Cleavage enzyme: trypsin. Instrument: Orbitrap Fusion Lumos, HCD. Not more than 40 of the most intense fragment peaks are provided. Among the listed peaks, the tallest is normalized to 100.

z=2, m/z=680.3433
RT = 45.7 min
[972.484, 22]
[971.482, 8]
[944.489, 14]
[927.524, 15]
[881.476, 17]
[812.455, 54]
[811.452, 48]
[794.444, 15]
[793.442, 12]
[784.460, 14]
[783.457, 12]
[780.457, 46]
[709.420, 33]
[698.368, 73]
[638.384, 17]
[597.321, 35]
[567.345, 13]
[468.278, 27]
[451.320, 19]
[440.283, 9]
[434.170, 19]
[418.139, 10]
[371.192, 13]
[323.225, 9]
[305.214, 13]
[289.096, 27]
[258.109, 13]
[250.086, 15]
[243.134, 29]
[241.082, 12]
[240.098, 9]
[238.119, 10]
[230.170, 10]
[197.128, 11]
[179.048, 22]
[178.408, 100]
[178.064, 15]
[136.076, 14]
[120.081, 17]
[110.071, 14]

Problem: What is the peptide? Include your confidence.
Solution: (+304.21)-YETLC(+57.02)QEL
Confidence in the match: strong
Other candidates: none

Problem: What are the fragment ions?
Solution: b1 468.278, b2 597.321, b3 698.368, b4 811.452, b5 971.482, y2-H2O 243.134, y3-H2O 371.192, b4-H2O 793.442, a1 440.283, a4 783.457, internal-C(+57.02)QE 418.139, immonium Y 136.076, cleaved tag 305.214